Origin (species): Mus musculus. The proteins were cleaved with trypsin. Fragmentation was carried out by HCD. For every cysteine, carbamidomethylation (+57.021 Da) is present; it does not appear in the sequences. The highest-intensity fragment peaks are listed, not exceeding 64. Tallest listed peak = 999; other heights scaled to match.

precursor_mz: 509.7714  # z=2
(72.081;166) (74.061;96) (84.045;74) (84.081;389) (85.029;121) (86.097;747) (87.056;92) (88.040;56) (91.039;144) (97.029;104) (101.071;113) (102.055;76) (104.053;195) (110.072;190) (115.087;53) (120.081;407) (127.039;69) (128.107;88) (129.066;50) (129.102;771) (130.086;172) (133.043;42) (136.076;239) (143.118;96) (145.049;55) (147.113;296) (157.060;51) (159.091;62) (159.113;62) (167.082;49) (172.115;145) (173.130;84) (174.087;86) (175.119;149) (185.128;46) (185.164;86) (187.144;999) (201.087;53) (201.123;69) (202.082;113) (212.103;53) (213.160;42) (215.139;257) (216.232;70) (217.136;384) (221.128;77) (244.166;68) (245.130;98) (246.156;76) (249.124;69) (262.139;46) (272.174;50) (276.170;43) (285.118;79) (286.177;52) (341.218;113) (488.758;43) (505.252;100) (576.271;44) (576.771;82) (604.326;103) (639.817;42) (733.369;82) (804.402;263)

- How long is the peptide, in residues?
  9 amino acid residues.

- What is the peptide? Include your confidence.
  TLAEVCLGR
Estimated probability: 0.99
Other possibilities: nothing close

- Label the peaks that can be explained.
    72.08 V immonium
  74.06 a(1)
  84.05 E-H2O immonium
  86.10 L/I immonium
  102.06 E immonium
  133.04 C(cam) immonium
  175.12 y(1)
  187.14 a(2)
  215.14 b(2)
  286.18 b(3)
  505.25 y(4)
  604.33 y(5)
  733.37 y(6)
  804.40 y(7)

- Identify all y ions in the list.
  y1, y4, y5, y6 and y7.